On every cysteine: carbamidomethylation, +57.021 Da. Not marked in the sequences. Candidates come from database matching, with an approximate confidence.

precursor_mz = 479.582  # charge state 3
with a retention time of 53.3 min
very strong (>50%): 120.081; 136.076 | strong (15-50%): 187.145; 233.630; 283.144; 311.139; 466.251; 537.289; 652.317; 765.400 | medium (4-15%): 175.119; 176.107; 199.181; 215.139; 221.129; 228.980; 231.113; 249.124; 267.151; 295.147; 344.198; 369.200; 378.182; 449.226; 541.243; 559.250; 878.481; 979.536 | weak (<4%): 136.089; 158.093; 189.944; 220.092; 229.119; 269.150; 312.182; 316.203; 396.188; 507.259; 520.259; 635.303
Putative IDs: {"YFFTIIDAPGHR": "confident"}
Modified residues: none | Elemental formula: C69H97N17O17 | Calculated monoisotopic mass: 1435.7248 Da | Precursor neutral mass: 1435.724 Da | Order not shown by the fragments: Y1-F2, G10-H11
Fragment matches: immonium Y = 136.076; immonium F = 120.081; a2 = 283.144; y4 = 466.251; y5 = 537.289; y6 = 652.317; y7 = 765.400; y4^2 = 233.630; int. TI-28 = 187.145; b2 = 311.139; y1 = 175.119; y8 = 878.481; int. FT = 249.124; y3 = 369.200; int. FT-28 = 221.129; int. FT-18 = 231.113; int. TI = 215.139; int. FF-28 = 267.151; int. FF = 295.147; b4-18 = 541.243; y4-17 = 449.226; b4 = 559.250; y9 = 979.536; int. ID = 229.119; y5^2 = 269.150; y1-17 = 158.093; y5-17 = 520.259

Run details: Proteolysis was carried out with trypsin. The mass spectrometer used was Orbitrap Exploris 480, with HCD as the fragmentation method.